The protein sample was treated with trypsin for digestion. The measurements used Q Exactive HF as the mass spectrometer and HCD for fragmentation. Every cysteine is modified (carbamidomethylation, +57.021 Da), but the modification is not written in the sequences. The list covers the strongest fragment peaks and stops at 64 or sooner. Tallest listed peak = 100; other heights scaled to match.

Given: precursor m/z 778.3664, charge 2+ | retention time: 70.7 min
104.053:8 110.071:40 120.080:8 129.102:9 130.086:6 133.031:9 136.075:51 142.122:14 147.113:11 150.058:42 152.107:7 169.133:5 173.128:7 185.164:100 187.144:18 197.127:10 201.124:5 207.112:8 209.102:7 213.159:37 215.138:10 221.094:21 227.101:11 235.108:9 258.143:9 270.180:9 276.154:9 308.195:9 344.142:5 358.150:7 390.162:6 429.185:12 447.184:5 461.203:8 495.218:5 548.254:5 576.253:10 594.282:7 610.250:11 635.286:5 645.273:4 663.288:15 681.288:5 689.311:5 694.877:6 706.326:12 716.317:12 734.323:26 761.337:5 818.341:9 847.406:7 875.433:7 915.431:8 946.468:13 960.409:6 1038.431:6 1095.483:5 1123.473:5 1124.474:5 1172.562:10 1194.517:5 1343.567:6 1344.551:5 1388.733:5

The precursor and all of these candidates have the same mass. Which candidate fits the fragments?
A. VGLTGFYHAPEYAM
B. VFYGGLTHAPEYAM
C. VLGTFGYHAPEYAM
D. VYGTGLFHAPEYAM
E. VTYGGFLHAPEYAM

Answer: C (VLGTFGYHAPEYAM).

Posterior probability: 0.99
Interpreted peaks:
a2 185.16
imm Y 136.08
y1 150.06
imm H 110.07
b2 213.16
y2 221.09
b9 946.47
int GYHA 429.19
y5 610.25
int PE 227.10
b11 1172.56
int YA 235.11
b3 270.18
y7 818.34
imm M 104.05
int YA-CO 207.11
int APEY 461.20
imm F 120.08
int GYH 358.15
b8 875.43
int HA 209.10
y12 1343.57
int PEY 390.16
y9 1038.43
y6 681.29